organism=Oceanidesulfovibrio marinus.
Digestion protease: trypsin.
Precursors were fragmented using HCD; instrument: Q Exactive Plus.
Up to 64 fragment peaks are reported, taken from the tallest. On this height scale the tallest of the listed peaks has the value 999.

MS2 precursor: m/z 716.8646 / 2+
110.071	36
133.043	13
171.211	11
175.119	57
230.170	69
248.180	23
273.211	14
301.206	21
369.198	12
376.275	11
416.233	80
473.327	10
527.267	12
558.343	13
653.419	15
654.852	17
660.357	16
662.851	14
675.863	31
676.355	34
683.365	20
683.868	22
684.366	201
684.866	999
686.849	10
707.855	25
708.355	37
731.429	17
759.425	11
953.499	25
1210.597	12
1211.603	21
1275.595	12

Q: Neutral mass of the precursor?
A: 1431.715 Da. Working: subtract the proton mass 1.00728 from the m/z, then multiply by 2.

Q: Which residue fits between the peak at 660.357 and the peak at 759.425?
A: The spacing comes out at 99.068. That corresponds to valine (V), residue mass 99.068.

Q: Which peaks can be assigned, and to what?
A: y1 +R 175.119; y3 +HG 369.198; y5 +GT 527.267; b1 +(tmt)-A 301.206; b2 +D 416.233; b4 +MI 660.357; b5 +V 759.425; y9-64 953.499; a1 273.211; a5 731.429; p-64^2+ 684.866; p-18^2+ 707.855; p-17^2+ 708.355; Imm-H 110.071; intact tag 230.170

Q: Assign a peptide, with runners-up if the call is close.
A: (tmt)-ADMIVM(ox)GTHGR - 0.98

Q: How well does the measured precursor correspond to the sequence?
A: The calculated m/z is 716.8655, so the error is -1.3 ppm.

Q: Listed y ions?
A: y1, y3 and y5.

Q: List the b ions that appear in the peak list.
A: b1, b2, b4 and b5.

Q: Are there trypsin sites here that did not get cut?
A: No.